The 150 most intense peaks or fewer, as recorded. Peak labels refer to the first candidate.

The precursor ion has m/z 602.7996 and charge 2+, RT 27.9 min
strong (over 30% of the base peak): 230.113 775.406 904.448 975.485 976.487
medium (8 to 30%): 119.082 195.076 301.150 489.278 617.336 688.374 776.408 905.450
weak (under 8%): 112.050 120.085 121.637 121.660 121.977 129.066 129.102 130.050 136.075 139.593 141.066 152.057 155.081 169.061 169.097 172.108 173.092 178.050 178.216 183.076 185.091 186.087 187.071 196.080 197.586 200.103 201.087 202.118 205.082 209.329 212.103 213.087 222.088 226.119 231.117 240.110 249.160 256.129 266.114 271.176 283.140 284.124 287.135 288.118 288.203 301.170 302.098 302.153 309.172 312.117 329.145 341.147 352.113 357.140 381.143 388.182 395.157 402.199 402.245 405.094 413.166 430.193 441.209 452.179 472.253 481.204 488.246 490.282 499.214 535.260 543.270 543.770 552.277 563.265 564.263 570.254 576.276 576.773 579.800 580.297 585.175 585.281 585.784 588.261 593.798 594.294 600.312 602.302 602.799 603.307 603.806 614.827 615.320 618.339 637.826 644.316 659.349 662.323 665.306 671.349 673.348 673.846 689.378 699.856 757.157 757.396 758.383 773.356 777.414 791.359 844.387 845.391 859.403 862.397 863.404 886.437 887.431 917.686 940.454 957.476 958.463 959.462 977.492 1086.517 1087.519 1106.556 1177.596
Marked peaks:
172.108	QA-CO internal
173.092	AE-CO internal
183.076	AE-H2O internal
200.103	QA internal
201.087	AE internal
202.118	a2
212.103	b2-H2O
213.087	b2-NH3
230.113	b2
231.117	b2+i
271.176	y2-NH3
283.140	b3-H2O
284.124	b3-NH3
287.135	SAQ internal
288.118	AES internal
288.203	y2
301.150	b3
302.153	b3+i
309.172	y5^2
329.145	QAE internal
402.199	a4
402.245	y3
413.166	b4-NH3
430.193	b4
472.253	y4-NH3
488.246	y9^2
489.278	y4
490.282	y4+i
499.214	b5-H2O
543.270	y10-H2O^2
543.770	y10-H2O^2+i
552.277	y10^2
570.254	b6-H2O
588.261	b6
593.798	precursor-H2O^2
600.312	y5-NH3
602.799	precursor^2
617.336	y5
618.339	y5+i
671.349	y6-NH3
688.374	y6
689.378	y6+i
757.396	y7-H2O
758.383	y7-NH3
775.406	y7
776.408	y7+i
777.414	y7+2i
886.437	y8-H2O
904.448	y8
905.450	y8+i
957.476	y9-H2O
958.463	y9-NH3
959.462	y9-NH3+i
975.485	y9
976.487	y9+i
977.492	y9+2i
1086.517	y10-NH3
1087.519	y10-NH3+i
Assignment: TQAESAQSNRL (prob. 99%)
PTMs: none
Formula: C47H81N17O20
Calculated mass: 1203.5844 Da
Intensity explained: 81%
Cleavages seen: 9 of 10
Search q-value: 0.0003
Protein match: Glutamate-rich WD repeat-containing protein 1 (GRWD1, Q9BQ67)
Stretches of unproven order: R10-L11

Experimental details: Biological source: Homo sapiens. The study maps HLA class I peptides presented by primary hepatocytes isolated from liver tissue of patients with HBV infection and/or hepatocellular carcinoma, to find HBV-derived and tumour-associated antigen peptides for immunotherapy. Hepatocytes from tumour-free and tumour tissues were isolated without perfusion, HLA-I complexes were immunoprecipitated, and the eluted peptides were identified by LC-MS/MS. Sample conditions: extract: HLA-I bound peptides (immunoprecipitation). No enzymatic digestion preceded the measurement of these peptides. Measured on Orbitrap Fusion Lumos (HCD).